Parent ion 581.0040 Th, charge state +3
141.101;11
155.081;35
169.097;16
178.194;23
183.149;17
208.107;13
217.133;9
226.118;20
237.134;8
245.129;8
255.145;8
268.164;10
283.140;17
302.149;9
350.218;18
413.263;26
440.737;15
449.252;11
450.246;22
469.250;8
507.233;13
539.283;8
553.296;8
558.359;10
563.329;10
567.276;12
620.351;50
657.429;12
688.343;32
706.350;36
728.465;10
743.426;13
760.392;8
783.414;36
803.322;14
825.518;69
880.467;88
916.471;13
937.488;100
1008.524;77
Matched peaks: 237.13 b2 | 268.16 internal PAV | 350.22 b3 | 413.26 y8^2 | 558.36 y5 | 567.28 internal PN[Deamidated]GSPI | 657.43 y6 | 688.34 b7-H2O | 706.35 b7 | 728.47 y7 | 825.52 y8
Best hit: VHLPN[Deamidated]GSPIPAVLLANK
Assignment confidence: strong
Other candidates: none close
Modified residues: deamidation on N5 | Theoretical neutral mass: 1739.9934 Da | Precursor mass error: -1.9 ppm | Share of listed intensity explained: 26% | Bonds covered: 7 of 16 | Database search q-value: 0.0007 | From protein: Ras-related protein Rab-32 (RAB32, Q13637) | Protein positions: 128-144 | Species: Homo sapiens | Residues whose order the peaks leave open: V1-H2, P4-S7, P8-I9, L13-K17

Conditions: Biological source: Homo sapiens. The sample: material: retinal pigment epithelium, organelle-enriched fraction; clinical group: early AMD (Minnesota Grading System stage 2). Cleaved with trypsin. Acquisition instrument: Orbitrap Fusion Lumos.